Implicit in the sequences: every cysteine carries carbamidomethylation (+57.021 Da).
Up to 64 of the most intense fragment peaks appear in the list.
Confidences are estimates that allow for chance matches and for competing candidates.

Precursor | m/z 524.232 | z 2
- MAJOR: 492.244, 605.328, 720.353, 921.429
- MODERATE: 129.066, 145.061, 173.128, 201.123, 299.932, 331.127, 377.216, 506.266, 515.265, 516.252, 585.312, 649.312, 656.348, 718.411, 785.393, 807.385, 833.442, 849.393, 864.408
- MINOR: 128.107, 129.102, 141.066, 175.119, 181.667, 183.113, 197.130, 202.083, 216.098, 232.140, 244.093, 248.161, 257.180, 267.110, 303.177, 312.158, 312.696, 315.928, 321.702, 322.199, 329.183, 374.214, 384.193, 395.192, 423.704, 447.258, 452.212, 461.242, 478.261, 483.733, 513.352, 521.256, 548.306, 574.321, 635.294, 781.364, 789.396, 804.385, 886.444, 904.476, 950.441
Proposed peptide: AGDDDLDQAK (prob. 0.90)
Modified residues: none
Chemical formula: C41H66N12O20
Matched intensity: 8%
Bond coverage: 4 of 9
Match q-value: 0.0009
From protein: Sterol 14alpha-demethylase (cyp51, P9WPP9)
Residues: 65-74
Precursor neutral mass: 1046.449 Da
Order not shown by the fragments: A1-G2, D7-K10
Identified fragments:
  129.066 b2
  129.102 y1-H2O
  201.123 y2-NH3
  216.098 a3
  244.093 b3
  329.183 y3-NH3
  461.242 y4
  574.321 y5
  804.385 y7
Probable co-eluting peptide: SGADLGTAQTK, 2+, precursor 524.77. Ions: b2 145.061, y2 248.161, b4 331.127, y4 447.258, y5 548.306, y6 605.328, y7 718.411, y8 833.442, y9 904.476

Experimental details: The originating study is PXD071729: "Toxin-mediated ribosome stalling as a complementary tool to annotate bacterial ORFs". The sample derives from Mycobacterium tuberculosis H37Rv. The protein sample was treated with trypsin for digestion. The instrument in this experiment was Orbitrap Eclipse.